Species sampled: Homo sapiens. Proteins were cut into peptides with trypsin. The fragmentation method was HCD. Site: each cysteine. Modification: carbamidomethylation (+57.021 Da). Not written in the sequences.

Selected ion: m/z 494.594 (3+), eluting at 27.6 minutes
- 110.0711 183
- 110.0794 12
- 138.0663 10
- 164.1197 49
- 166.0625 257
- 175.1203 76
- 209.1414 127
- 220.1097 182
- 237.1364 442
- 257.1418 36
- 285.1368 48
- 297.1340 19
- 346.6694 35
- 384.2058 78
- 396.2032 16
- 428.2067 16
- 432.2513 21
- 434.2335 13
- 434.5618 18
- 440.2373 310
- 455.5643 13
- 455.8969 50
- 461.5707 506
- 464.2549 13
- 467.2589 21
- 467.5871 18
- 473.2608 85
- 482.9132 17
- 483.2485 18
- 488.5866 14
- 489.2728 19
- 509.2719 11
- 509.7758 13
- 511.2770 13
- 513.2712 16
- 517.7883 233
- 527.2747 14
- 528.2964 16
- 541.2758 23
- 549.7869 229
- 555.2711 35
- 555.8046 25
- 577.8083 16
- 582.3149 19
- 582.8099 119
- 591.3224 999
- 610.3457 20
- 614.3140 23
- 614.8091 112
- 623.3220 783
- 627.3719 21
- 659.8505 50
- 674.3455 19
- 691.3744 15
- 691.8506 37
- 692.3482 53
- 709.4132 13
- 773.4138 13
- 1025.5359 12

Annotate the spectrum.
175.1203 (y1); 691.3744 (y5); 464.2549 (y7++); 549.7869 (y9++); 623.3220 (y10++); 691.8506 (y11++); 461.5707 (y11+++); 237.1364 (b2); 384.2058 (b3); 555.2711 (b5); 346.6694 (b6++); 396.2032 (b7++); 627.3719 (y5-CH4SO); 674.3455 (y5-NH3); 773.4138 (y6-NH3); 432.2513 (y7-CH4SO++); 517.7883 (y9-CH4SO++); 541.2758 (y9-NH3++); 591.3224 (y10-CH4SO++); 614.8091 (y10-NH3++); 659.8505 (y11-CH4SO++); 209.1414 (a2); 527.2747 (a5); 473.2608 (parent-CH4SO+++); 488.5866 (parent-H2O+++); 110.0711 (immonium H); 692.3482 (y11++ isotope)

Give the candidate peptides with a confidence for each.
VHFGNHVVM(+15.99)NRR
ID confidence: confident, 99%
Competing matches: none close